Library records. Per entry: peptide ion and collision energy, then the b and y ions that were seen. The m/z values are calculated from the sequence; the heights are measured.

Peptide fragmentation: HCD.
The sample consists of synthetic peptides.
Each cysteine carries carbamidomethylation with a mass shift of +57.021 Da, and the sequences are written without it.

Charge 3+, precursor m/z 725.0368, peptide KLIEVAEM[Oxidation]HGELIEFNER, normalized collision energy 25
175.1190	40	y1
242.1863	160	b2
355.2704	120	b3
418.2045	30	y3
534.2813	190	b9++
562.7921	140	b10++
565.2729	160	y4
583.3813	70	b5
622.3069	120	y10++
627.3134	280	b11++
683.8554	390	b12++
694.3155	270	y5
695.8246	130	y11++
740.3974	150	b13++
760.3459	80	y12++
783.4611	80	b7
795.8645	260	y13++
804.9187	40	b14++
807.3995	270	y6
845.3987	270	y14++
878.4529	80	b15++
909.9200	390	y15++
920.4836	210	y7
930.4965	40	b8
966.4620	999	y16++
999.9957	30	b17++
1023.0040	629	y17++
1049.5262	100	y8
1106.5476	220	y9

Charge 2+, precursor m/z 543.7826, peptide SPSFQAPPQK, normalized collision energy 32
147.1128	100	y1
185.0921	340	b2
272.1241	110	b3
275.1714	30	y2
334.6899	10	y6++
372.2242	170	y3
408.2242	20	y7++
419.1925	30	b4
469.2769	999	y4
500.2665	300	y9++
540.3140	340	y5
547.2511	60	b5
618.2882	110	b6
668.3726	150	y6
715.3409	20	b7
815.4410	160	y7
902.4730	310	y8
940.4523	20	b9

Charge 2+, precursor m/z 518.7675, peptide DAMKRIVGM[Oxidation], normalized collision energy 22
166.0532	330	y1
187.0713	120	b2
223.0747	390	y2
322.1431	110	y3
360.2153	100	y6++
407.7338	190	b7++
425.7355	430	y7++
461.2541	999	y8++
591.3283	220	y5
715.3920	120	b6
719.4233	240	y6
814.4604	450	b7
850.4637	110	y7

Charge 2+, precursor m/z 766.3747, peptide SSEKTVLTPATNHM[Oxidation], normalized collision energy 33
166.0532	190	y1
175.0713	70	b2
303.1122	410	y2
304.1139	140	b3
417.1551	160	y3
432.2089	240	b4
518.2028	160	y4
533.2566	450	b5
589.2399	80	y5
614.8214	90	y11++
615.3223	90	b12++
632.3250	320	b6
679.3427	60	y12++
683.8517	80	b13++
686.2927	999	y6
745.4091	210	b7
787.3403	500	y7
846.4567	160	b8
900.4244	440	y8
999.4928	290	y9
1014.5466	30	b10
1100.5405	350	y10
1115.5942	30	b11
1228.6354	30	y11
1229.6372	70	b12

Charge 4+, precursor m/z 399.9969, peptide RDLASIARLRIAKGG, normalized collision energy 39
131.0815	10	y3++
133.0608	260	y2
261.1557	90	y3
272.1353	999	b2
332.1928	40	y4
381.2437	40	y11+++
384.9035	200	b10+++
385.2194	569	b3
404.9227	10	y12+++
422.5982	60	b11+++
442.2591	40	b8++
446.2773	150	b12+++
456.2565	230	b4
471.3038	80	y9++
488.9756	80	b13+++
498.8011	30	b9++
527.8458	50	y10++
543.2885	220	b5
571.3618	220	y11++
576.8516	20	b10++
601.3780	20	y6
606.8804	160	y12++
633.3937	10	b11++
656.3726	20	b6
663.4224	20	y13++
668.9122	40	b12++
714.4621	40	y7
720.9359	20	y14++
727.4097	10	b7

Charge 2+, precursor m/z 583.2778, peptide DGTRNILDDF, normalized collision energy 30
166.0863	999	y1
173.0557	20	b2
281.1132	450	y2
329.1694	70	b6++
385.7114	30	b7++
396.1401	60	y3
430.2045	50	b4
443.2249	40	b8++
509.2242	20	y4
544.2474	110	b5
657.3315	569	b6
770.4155	629	b7
885.4424	579	b8
1000.4694	699	b9

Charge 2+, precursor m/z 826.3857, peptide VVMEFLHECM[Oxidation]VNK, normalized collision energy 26
147.1128	280	y1
199.1441	639	b2
261.1557	559	y2
459.2272	280	b4
597.2758	250	y9++
606.2956	200	b5
667.2902	240	y5
719.3796	210	b6
727.3173	999	y11++
776.8515	490	y12++
796.3328	470	y6
856.4386	330	b7
933.3917	929	y7
985.4811	230	b8
1046.4757	539	y8
1193.5442	480	y9
1322.5868	360	y10
1453.6272	529	y11

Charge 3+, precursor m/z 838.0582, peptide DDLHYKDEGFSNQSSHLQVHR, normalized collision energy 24
175.1190	316	y1
312.1779	158	y2
395.2275	105	y6++
411.2463	158	y3
438.7436	105	y7++
481.2041	421	b4
539.3049	210	y4
603.3104	79	y10++
644.2675	289	b5
646.8264	79	y11++
652.3889	263	y5
748.8713	210	y13++
772.3624	105	b6
775.3313	131	b13++
789.4478	184	y6
813.3926	316	y14++
818.8474	79	b14++
870.9061	447	y15++
887.3893	131	b7
930.8928	237	b16++
934.9536	658	y16++
963.5119	289	y8
987.4348	184	b17++
1016.4852	999	y17++
1051.4641	237	b18++
1085.0146	53	y18++
1100.9983	158	b19++
1169.5278	210	b20++

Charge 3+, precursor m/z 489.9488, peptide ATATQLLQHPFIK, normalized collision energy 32
147.1128	280	y1
173.0921	729	b2
244.1292	10	b3
252.6627	20	y4++
260.1969	170	y2
321.1921	30	y5++
345.1768	30	b4
385.2214	20	y6++
407.2653	120	y3
441.7634	100	y7++
498.3055	170	y8++
504.3181	999	y4
562.3348	140	y9++
612.8586	390	y10++
641.3770	330	y5
648.3771	320	y11++
698.9010	60	y12++
699.4036	50	b7
769.4355	300	y6
882.5196	460	y7
995.6036	390	y8
1123.6622	70	y9
1224.7100	20	y10

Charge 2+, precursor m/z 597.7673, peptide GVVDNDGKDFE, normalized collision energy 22
148.0604	539	y1
157.0972	90	b2
256.1656	100	b3
295.1288	380	y2
410.1558	20	y3
450.7065	80	b9++
519.7224	519	y9++
524.2407	60	b10++
595.2722	60	y5
710.2991	40	y6
785.3788	70	b8
824.3421	70	y7
900.4058	999	b9
939.3690	410	y8
1038.4375	160	y9
1047.4741	709	b10